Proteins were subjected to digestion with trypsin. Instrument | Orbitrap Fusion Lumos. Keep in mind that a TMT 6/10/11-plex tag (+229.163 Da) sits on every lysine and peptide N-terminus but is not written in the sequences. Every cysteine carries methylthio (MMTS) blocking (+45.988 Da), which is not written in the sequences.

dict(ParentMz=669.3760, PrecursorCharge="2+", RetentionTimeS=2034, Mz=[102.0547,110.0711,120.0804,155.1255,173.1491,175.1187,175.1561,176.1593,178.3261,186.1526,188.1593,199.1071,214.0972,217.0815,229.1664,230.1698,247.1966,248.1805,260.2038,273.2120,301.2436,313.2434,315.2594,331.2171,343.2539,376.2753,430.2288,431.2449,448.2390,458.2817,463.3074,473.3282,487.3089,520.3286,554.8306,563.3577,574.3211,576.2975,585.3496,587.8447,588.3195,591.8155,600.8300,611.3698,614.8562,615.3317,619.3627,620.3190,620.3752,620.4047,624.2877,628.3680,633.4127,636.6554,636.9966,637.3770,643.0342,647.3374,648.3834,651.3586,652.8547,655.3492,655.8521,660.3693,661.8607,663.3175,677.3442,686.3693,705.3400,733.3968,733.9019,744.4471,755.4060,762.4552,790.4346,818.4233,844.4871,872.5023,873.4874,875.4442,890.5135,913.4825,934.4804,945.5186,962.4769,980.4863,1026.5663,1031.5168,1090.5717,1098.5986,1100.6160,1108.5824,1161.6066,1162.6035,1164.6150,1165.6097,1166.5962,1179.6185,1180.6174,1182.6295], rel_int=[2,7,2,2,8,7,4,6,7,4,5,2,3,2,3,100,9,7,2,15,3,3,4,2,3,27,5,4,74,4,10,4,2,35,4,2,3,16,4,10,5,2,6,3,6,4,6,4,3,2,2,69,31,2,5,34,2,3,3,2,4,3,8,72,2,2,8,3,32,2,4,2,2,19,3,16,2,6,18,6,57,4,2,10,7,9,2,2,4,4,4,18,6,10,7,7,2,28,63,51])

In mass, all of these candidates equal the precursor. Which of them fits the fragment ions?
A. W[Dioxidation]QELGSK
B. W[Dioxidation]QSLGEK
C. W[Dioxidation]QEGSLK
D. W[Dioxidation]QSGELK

Answer: A
Matched b and y ions by option: 12 for A, 7 for B, 8 for C and 7 for D.

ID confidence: 0.90
Interpreted peaks:
102.0547 imm(E)
230.1698 whole tag
376.2753 y1
448.2390 b1
463.3074 y2
520.3286 y3
576.2975 b2
633.4127 y4
660.3693 precursor-H2O++
677.3442 a3
705.3400 b3
744.4471 y5-H2O
762.4552 y5
790.4346 a4
818.4233 b4
872.5023 y6-H2O
873.4874 y6-NH3
875.4442 b5
890.5135 y6
934.4804 a6
962.4769 b6